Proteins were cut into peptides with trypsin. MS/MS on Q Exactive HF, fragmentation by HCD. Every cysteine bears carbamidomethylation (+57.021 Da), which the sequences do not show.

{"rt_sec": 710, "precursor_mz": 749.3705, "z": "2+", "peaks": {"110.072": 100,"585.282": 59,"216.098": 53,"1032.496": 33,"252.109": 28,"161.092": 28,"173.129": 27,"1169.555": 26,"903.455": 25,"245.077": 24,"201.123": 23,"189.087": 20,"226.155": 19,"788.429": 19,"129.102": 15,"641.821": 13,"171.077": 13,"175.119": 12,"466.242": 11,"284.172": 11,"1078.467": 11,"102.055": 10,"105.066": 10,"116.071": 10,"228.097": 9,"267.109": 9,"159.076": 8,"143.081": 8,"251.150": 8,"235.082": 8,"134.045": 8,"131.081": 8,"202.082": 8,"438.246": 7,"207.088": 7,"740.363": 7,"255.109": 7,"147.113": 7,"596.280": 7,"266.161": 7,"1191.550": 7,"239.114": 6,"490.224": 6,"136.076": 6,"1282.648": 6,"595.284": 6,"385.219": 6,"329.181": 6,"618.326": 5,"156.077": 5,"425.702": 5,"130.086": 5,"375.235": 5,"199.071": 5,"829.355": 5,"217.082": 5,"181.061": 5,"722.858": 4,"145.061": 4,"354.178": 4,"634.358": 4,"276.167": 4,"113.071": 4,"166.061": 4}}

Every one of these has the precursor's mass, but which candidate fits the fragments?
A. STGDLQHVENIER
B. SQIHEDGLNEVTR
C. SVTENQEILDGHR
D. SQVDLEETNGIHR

Option: B; peptide: SQIHEDGLNEVTR. The b and y ions that match come to 2 for A, 15 for B, 1 for C and 4 for D.

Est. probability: 0.99
Peak assignments: 175.12 y1 +R, 276.17 y2 +T, 375.24 y3 +V, 618.33 y5 +NE, 788.43 y7 +GL, 903.46 y8 +D, 1032.50 y9 +E, 1169.56 y10 +H, 585.28 y10^2, 1282.65 y11 +I, 641.82 y11^2, 216.10 b2 +SQ, 329.18 b3 +I, 466.24 b4 +H, 595.28 b5 +E, 199.07 b2-NH3, 438.25 a4, 740.36 precursor-H2O^2, 173.13 int VT-CO, 201.12 int VT, 217.08 int ED-CO, 239.11 int HE-CO, 245.08 int ED, 251.15 int IH, 267.11 int HE, 102.06 immonium E, 110.07 immonium H